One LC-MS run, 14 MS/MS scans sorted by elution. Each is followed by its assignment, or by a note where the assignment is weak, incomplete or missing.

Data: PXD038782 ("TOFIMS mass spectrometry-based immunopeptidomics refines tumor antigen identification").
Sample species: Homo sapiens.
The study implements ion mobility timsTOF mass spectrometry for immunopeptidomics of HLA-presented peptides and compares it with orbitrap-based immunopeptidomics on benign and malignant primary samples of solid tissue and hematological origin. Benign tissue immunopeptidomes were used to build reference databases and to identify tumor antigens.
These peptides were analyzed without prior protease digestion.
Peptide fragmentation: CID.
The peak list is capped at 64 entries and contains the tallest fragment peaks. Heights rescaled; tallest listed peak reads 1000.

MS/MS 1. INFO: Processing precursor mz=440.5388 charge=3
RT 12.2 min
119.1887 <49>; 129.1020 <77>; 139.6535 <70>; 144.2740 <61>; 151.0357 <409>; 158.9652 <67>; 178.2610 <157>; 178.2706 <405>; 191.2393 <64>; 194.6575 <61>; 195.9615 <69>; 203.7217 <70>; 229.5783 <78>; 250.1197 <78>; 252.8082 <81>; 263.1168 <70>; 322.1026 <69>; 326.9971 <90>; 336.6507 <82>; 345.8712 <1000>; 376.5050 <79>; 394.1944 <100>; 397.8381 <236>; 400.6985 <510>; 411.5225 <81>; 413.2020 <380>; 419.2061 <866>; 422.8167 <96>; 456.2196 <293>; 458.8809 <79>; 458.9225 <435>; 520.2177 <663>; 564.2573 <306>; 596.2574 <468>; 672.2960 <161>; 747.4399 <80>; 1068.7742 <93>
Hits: unknown
Measured neutral mass: 1318.595 Da

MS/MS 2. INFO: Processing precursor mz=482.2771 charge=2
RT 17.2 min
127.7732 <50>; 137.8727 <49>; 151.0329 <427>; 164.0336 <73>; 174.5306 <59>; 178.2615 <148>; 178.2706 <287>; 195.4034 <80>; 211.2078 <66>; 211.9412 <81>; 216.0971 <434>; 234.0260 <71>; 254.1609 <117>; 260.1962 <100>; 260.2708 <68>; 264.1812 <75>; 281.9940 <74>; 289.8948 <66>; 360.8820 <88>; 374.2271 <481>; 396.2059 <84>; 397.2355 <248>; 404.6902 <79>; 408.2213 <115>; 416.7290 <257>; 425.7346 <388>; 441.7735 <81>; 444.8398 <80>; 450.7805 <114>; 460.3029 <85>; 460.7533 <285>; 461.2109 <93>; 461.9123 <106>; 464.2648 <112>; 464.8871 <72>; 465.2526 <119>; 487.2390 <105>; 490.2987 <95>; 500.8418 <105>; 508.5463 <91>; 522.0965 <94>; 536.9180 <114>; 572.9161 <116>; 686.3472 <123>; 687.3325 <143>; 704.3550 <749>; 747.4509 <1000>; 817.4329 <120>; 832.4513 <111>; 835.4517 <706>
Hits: no reliable match
Measured neutral mass: 962.540 Da

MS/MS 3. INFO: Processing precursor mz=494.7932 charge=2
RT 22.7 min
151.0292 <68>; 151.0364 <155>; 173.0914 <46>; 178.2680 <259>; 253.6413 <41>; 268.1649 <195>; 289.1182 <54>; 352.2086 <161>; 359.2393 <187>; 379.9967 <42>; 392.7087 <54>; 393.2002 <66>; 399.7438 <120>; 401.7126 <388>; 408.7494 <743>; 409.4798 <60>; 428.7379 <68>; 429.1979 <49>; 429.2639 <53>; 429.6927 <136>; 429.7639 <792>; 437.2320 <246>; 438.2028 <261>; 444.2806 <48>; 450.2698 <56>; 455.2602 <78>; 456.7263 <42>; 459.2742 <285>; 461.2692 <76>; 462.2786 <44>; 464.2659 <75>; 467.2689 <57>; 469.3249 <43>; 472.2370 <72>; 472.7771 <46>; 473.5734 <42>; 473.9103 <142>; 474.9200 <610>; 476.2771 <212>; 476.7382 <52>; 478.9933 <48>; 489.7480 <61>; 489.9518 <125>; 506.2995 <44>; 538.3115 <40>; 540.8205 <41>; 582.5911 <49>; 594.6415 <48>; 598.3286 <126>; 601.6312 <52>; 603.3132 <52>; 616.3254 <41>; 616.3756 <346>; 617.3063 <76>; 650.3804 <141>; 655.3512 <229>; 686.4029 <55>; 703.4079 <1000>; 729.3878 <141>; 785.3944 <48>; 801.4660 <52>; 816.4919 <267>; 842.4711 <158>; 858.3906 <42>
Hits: {"ATLSEARLK": "fairly confident"}
PTMs: none
Protein's organism: Homo sapiens
Measured neutral mass: 987.572 Da
Fragment matches: 616.3756 = y5, 703.4079 = y6, 352.2086 = y6 2+, 816.4919 = y7, 408.7494 = y7 2+, 459.2742 = y8 2+, 173.0914 = b2, 729.3878 = b7, 842.4711 = b8, 469.3249 = y4-H2O, 399.7438 = y7-H2O 2+, 450.2698 = y8-H2O 2+, 268.1649 = b3-H2O

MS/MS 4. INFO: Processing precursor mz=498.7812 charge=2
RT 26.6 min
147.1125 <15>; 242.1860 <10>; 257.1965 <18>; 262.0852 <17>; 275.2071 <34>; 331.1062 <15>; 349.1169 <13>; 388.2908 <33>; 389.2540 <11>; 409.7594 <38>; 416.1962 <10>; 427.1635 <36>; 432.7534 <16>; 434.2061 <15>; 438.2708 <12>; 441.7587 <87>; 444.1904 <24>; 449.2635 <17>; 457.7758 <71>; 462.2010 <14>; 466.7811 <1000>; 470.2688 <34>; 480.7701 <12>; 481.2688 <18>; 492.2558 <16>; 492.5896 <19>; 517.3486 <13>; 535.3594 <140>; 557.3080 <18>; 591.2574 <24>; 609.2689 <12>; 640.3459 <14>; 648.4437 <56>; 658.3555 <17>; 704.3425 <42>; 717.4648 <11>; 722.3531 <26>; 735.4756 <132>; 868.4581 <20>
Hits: {"SM[Oxidation]NLFLKK": "leaning", "SM[Oxidation]LNFLKK": "doubtful"}
The peaks leave doubt about the order of one residue pair.
Measured neutral mass: 995.548 Da
Fragment matches (top candidate): 147.1125 = y1, 275.2071 = y2, 388.2908 = y3, 535.3594 = y4, 648.4437 = y5, 349.1169 = b3, 462.2010 = b4, 609.2689 = b5, 722.3531 = b6, 257.1965 = y2-H2O, 517.3486 = y4-H2O, 331.1062 = b3-H2O, 444.1904 = b4-H2O, 591.2574 = b5-H2O, 658.3555 = b6-CH4SO, 704.3425 = b6-H2O, 434.2061 = a4, 466.7811 = precursor-CH4SO 2+, 389.2540 = internal FLK

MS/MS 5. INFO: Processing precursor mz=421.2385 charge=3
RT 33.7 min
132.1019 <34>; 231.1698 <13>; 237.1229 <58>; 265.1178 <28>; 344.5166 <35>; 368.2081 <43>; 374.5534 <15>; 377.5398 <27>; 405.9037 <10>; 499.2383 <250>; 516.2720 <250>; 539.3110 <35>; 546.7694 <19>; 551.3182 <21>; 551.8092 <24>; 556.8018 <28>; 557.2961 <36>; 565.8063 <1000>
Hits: {"SPSGRRVYQVL": "fairly confident"}
PTMs: none
Protein's organism: Homo sapiens
Measured neutral mass: 1260.694 Da
Fragment matches: 132.1019 = y1, 231.1698 = y2, 539.3110 = y9 2+, 516.2720 = b9 2+, 565.8063 = b10 2+, 556.8018 = b10-H2O 2+, 557.2961 = b10-NH3 2+

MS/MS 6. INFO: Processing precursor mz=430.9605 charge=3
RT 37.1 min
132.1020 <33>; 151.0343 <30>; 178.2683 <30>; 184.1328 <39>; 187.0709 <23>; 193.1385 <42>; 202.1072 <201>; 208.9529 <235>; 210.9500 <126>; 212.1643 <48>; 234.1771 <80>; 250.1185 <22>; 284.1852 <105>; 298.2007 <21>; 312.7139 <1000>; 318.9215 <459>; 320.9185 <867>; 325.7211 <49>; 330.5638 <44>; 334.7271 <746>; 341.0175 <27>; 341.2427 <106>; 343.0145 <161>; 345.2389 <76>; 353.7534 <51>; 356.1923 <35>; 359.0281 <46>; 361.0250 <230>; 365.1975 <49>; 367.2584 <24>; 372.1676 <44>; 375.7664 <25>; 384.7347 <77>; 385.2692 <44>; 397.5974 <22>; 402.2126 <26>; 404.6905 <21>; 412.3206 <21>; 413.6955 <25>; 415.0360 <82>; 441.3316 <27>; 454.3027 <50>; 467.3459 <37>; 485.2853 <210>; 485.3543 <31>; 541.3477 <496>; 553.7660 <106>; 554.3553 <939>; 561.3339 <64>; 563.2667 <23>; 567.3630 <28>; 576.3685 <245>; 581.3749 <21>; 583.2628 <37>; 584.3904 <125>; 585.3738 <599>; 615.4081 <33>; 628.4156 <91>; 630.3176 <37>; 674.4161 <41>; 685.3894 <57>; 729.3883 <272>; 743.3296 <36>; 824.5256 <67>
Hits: none found
Measured neutral mass: 1289.860 Da

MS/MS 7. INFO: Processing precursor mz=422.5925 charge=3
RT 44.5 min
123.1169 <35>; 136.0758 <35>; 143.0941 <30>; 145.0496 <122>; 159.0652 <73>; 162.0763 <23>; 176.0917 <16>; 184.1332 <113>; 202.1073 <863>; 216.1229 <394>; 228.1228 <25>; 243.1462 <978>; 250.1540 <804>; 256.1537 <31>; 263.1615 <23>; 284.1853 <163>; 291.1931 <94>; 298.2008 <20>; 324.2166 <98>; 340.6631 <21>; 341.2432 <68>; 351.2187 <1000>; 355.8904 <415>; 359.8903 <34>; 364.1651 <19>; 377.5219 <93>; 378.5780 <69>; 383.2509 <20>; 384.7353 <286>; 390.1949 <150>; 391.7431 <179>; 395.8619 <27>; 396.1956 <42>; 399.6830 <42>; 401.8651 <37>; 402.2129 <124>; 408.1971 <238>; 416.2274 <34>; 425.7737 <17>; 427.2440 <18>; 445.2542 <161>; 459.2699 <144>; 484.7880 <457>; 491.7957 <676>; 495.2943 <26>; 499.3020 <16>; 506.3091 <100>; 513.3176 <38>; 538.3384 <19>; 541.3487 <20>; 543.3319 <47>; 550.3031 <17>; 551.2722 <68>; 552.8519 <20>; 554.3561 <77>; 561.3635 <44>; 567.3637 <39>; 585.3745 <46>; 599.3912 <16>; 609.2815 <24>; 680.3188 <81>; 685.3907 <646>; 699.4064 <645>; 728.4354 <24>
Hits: none found
Measured neutral mass: 1264.756 Da

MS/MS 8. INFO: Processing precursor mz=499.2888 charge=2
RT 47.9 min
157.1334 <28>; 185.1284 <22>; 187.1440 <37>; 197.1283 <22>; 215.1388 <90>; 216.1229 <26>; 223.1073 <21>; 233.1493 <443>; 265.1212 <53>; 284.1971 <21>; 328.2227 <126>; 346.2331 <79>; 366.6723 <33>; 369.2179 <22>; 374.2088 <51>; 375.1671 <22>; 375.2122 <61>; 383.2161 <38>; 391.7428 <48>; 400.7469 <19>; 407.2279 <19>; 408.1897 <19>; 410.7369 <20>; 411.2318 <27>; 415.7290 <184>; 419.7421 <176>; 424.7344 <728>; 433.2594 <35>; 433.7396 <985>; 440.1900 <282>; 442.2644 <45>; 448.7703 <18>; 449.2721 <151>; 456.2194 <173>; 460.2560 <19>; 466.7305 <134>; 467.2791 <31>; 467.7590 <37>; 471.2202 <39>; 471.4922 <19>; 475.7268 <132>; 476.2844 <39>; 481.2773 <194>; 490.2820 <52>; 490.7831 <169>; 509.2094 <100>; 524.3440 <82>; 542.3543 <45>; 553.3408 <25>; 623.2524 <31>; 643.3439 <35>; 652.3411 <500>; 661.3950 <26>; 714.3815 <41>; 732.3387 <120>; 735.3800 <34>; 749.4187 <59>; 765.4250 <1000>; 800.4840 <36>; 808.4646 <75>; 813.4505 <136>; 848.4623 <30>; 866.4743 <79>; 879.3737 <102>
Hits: {"SPRDPVLTL": "fairly confident"}
PTMs: none
Protein's organism: Homo sapiens
Measured neutral mass: 996.563 Da
Fragment matches: 233.1493 = y2, 346.2331 = y3, 542.3543 = y5, 456.2194 = b4, 652.3411 = b6, 765.4250 = b7, 383.2161 = b7 2+, 866.4743 = b8, 433.7396 = b8 2+, 215.1388 = y2-H2O, 328.2227 = y3-H2O, 524.3440 = y5-H2O, 374.2088 = b7-H2O 2+, 848.4623 = b8-H2O, 424.7344 = b8-H2O 2+, 490.2820 = precursor-H2O 2+, 197.1283 = internal PV
Likely interfering peptide: AIVAYGLYK, charge 2, m/z 499.29; its peaks: 185.1284 = b2, 284.1971 = b3, 643.3439 = y5, 714.3815 = y6, 813.4505 = y7

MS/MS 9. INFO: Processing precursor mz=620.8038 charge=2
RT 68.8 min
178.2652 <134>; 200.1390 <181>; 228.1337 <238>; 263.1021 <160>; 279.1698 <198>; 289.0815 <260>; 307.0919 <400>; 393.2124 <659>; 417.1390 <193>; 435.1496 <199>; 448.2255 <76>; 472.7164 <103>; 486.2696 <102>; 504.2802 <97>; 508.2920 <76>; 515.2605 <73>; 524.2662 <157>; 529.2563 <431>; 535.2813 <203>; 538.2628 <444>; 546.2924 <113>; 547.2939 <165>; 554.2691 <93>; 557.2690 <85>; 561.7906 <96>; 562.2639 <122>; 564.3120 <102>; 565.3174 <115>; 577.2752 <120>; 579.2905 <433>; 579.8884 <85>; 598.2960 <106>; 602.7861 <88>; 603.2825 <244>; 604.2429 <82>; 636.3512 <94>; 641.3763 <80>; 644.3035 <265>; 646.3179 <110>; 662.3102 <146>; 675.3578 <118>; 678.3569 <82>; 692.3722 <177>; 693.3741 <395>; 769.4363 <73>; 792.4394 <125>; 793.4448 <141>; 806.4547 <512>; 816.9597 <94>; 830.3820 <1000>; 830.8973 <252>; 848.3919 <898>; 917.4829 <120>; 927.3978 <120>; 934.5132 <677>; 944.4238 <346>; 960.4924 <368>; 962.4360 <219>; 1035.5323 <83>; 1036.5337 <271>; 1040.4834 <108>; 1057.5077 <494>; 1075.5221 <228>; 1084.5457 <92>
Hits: none found
Measured neutral mass: 1239.593 Da

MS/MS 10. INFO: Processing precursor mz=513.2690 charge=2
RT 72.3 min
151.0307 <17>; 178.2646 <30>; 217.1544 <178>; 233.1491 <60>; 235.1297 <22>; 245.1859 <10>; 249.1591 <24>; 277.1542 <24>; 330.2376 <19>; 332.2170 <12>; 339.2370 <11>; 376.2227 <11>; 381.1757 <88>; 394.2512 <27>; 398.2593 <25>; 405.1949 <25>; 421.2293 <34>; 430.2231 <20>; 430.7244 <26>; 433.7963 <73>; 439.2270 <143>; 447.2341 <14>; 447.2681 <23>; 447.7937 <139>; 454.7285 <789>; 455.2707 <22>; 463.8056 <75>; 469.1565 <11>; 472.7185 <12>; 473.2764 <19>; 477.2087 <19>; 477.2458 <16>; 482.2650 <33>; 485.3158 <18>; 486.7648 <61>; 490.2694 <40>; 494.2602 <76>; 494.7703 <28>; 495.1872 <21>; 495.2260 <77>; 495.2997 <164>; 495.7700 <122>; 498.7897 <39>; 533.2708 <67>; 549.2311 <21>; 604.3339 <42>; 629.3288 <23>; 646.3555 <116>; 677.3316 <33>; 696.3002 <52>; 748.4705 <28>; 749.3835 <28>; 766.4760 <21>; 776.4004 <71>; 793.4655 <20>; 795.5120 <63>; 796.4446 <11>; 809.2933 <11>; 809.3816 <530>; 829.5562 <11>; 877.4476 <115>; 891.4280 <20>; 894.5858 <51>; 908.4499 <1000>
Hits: {"SPYNSFIVV": "fairly confident"}
PTMs: none
Protein's organism: Homo sapiens
Measured neutral mass: 1024.523 Da
Fragment matches: 217.1544 = y2, 330.2376 = y3, 549.2311 = b5, 696.3002 = b6, 809.3816 = b7, 908.4499 = b8, 891.4280 = b8-NH3

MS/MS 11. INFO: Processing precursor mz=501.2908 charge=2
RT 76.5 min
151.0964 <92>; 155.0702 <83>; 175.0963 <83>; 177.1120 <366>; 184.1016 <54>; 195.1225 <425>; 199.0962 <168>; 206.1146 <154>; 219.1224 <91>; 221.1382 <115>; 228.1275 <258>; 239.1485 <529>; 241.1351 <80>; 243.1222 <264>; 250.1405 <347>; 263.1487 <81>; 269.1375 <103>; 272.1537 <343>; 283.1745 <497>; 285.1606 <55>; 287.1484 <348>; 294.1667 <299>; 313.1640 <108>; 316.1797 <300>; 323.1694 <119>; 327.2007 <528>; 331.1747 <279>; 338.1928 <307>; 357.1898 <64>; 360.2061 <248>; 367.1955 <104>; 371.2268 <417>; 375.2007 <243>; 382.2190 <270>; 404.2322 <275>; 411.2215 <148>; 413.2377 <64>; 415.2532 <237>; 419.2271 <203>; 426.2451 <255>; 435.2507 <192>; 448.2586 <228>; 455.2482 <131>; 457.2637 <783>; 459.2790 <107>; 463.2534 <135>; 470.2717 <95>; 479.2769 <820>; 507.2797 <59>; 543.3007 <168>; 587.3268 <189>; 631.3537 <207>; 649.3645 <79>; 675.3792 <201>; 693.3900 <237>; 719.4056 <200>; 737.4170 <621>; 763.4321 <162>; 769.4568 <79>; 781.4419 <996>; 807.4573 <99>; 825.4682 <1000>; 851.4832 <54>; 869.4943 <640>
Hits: none found
Measured neutral mass: 1000.567 Da

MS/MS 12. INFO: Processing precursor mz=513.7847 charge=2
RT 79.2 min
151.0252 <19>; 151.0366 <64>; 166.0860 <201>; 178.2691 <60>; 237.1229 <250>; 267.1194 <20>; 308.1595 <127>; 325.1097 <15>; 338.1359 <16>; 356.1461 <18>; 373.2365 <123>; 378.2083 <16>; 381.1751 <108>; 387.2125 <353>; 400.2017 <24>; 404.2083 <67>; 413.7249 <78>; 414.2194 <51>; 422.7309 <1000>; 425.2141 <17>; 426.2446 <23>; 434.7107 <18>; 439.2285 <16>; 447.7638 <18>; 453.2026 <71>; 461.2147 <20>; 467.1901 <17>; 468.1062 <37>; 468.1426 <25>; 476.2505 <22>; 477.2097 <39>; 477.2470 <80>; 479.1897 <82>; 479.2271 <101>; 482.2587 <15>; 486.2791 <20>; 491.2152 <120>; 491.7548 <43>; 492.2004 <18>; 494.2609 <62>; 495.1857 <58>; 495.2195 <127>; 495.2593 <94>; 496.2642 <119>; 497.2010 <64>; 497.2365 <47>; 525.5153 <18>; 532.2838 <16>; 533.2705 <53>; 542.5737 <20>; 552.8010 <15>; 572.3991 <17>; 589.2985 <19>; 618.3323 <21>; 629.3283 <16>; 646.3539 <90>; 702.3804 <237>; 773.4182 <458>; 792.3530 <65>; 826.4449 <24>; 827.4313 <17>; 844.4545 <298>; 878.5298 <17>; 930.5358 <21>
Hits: unassigned
Measured neutral mass: 1025.555 Da

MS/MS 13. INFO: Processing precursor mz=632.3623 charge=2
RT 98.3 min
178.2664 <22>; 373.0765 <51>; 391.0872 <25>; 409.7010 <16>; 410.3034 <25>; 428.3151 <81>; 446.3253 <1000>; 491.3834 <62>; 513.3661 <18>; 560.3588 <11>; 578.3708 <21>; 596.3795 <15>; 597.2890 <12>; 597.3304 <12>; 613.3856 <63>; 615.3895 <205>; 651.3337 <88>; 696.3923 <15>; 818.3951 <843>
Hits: unknown
Measured neutral mass: 1262.710 Da

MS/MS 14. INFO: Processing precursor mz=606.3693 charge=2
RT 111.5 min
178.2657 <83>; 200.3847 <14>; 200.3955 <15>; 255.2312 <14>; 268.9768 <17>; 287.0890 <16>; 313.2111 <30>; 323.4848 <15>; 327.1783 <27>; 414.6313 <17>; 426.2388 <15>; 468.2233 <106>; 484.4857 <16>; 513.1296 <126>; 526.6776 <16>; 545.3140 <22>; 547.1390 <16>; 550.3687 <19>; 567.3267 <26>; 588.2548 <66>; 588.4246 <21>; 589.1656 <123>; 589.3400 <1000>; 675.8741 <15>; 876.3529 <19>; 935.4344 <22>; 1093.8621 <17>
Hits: no peptide assigned
Measured neutral mass: 1210.724 Da